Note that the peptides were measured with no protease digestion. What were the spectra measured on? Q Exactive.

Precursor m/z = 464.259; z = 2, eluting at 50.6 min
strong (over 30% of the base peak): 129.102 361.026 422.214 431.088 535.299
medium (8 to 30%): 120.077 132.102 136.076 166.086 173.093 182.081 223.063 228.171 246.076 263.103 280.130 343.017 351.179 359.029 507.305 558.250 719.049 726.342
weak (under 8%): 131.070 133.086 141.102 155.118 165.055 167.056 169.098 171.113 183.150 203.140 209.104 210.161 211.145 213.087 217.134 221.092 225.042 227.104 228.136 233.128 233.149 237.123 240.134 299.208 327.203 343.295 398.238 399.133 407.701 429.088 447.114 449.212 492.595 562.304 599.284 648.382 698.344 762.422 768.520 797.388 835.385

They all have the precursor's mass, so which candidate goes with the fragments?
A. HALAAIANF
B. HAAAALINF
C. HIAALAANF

B

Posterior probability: 99%
Peak assignments: y1 (166.086), y2 (280.130), b2 (209.104), b4 (351.179), b5 (422.214), b6 (535.299), b7 (648.382), b8 (762.422), y2-17 (263.103), a6 (507.305), AAAL internal (327.203)